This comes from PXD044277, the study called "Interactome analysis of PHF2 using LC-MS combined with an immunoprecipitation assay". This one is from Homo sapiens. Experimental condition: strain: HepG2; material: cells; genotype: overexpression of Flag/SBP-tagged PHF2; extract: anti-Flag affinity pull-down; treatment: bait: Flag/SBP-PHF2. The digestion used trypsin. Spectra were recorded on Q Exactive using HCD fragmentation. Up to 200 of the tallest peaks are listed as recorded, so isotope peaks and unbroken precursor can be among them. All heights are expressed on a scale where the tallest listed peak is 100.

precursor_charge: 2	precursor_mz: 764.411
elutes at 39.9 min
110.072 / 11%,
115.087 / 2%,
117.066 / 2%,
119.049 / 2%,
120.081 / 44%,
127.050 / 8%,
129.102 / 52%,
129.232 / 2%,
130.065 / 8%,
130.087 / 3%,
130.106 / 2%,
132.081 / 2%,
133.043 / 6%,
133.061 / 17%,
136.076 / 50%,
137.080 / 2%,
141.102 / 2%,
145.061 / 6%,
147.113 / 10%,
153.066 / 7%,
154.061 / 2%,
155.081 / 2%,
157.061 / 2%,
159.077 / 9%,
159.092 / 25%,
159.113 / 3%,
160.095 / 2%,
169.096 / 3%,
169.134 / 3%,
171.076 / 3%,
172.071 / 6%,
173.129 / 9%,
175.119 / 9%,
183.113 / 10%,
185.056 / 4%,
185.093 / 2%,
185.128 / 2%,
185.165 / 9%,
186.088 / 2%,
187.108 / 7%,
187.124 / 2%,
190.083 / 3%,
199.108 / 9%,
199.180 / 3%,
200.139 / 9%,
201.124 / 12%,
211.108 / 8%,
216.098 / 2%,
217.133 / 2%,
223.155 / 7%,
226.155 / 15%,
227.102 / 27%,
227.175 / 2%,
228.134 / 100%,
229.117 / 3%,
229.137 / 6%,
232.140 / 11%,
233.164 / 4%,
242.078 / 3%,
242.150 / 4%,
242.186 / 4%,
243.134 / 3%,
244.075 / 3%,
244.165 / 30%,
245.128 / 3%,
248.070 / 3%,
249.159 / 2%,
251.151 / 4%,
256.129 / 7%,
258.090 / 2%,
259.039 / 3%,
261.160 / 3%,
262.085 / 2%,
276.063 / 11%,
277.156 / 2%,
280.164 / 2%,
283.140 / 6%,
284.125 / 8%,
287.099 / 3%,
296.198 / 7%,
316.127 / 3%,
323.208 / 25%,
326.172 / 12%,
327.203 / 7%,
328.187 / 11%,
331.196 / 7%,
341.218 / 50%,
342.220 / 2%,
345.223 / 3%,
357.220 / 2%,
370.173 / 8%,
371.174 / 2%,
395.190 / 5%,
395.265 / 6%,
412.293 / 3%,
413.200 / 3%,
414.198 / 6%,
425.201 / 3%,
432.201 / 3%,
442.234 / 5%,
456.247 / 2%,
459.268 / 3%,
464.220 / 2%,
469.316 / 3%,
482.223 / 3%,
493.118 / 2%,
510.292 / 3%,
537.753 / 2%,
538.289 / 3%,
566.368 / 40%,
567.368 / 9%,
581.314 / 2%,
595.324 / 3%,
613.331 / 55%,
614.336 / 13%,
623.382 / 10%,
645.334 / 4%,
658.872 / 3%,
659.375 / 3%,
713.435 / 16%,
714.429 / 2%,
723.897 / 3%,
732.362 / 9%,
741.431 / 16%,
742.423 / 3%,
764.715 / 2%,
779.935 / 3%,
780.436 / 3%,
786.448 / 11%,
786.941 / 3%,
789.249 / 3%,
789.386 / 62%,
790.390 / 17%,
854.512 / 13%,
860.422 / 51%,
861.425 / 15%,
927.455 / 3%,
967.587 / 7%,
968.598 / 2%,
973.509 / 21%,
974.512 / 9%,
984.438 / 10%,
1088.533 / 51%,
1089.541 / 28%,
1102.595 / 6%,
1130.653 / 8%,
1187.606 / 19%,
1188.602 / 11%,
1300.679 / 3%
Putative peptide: LNLVDLAGSE(cam)NIGR (confidence 90%)
PTMs: carbamidomethylation on E10; Monoisotopic mass: 1526.8053 Da; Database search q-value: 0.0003; From protein: Kinesin-like protein KIF11 (KIF11, P52732); Location: 261-274; Organism: Homo sapiens; Observed mass: 1526.807 Da; Order taken from the database: L1-N2
Fragment matches: 175.119 y1, 232.140 y2, 345.223 y3, 459.268 y4, 645.334 y5, 732.362 y6, 789.386 y7, 395.190 y7^2, 860.422 y8, 973.509 y9, 1088.533 y10, 1187.606 y11, 1300.679 y12, 228.134 b2, 341.218 b3, 442.234 y4-17, 211.108 b2-17, 323.208 b3-18, 538.289 b5-17, 200.139 a2, 216.098 internal AGS, 242.150 internal LAG, 327.203 internal NLV, 328.187 internal LVD, 414.198 internal E(cam)NI, 229.137 b2 13C, 342.220 b3 13C, 790.390 y7 13C, 861.425 y8 13C, 974.512 y9 13C, 1089.541 y10 13C, 1188.602 y11 13C